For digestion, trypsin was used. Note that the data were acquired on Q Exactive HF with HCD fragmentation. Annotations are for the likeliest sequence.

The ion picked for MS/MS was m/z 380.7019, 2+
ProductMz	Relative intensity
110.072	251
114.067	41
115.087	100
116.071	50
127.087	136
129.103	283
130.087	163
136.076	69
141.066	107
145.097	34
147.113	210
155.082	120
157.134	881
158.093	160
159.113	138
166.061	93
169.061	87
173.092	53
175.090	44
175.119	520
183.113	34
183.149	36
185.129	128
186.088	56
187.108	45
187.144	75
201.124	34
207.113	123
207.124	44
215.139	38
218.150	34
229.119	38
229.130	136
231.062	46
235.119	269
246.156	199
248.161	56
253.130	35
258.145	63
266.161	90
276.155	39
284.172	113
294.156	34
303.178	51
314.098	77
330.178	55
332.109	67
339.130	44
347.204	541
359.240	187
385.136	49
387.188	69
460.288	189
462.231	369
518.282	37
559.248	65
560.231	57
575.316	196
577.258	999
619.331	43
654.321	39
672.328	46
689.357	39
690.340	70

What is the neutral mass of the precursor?
Neutral mass = 2 × (m/z − 1.00728) = 759.389 Da.

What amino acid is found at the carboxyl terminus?
It is arginine (R).

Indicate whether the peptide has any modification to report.
No, nothing to report.

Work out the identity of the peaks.
mz,ion
175.119,y1 +R
246.156,y2 +A
359.240,y3 +L
460.288,y4 +T
575.316,y5 +D
689.357,y6 +N
186.088,b2 +AN
229.130,y2-NH3
672.328,y6-NH3
169.061,b2-NH3
385.136,b4-NH3
158.093,a2

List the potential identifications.
- ANDTLAR [very strong]